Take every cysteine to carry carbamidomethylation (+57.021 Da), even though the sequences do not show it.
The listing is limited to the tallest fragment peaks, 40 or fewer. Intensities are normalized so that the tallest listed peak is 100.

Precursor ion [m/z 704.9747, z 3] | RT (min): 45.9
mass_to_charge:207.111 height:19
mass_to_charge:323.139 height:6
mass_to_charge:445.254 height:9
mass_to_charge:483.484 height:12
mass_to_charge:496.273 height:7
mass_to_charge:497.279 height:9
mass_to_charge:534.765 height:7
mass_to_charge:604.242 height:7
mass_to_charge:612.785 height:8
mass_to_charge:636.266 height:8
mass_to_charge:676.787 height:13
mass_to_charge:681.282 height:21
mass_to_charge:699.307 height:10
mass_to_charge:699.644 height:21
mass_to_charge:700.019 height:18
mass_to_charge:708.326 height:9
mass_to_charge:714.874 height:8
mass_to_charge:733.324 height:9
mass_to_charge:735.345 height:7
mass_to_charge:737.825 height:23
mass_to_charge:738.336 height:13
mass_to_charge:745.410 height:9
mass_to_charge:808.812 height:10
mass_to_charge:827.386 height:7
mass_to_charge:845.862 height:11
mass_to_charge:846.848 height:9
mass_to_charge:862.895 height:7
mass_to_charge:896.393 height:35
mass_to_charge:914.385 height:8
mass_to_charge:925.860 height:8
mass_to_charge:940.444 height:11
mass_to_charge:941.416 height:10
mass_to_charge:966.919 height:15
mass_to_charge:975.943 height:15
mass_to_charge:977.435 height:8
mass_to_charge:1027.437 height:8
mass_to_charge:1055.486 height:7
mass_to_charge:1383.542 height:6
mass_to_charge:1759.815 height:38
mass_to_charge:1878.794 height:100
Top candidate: YASTSELGDHYYDDYSVK (prob. 90%)
Mods: none
Formula: C94H129N21O35
Calculated mass: 2111.8960 Da
Precursor error: +3.0 ppm
Explained intensity: 38%
Bonds covered: 6 of 17
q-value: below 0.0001
Measured neutral mass: 2111.902 Da
Explained peaks:
496.27,y4+
681.28,y11++
737.83,y12++
845.86,y14++
896.39,y15++
1878.79,y16+
207.11,a2+

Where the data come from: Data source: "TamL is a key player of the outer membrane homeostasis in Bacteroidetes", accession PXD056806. The sample under study is from Flavobacterium johnsoniae. Experimental condition: medium: CYE medium. Digestion of the proteins employed trypsin. The experiment used timsTOF Pro as its mass spectrometer.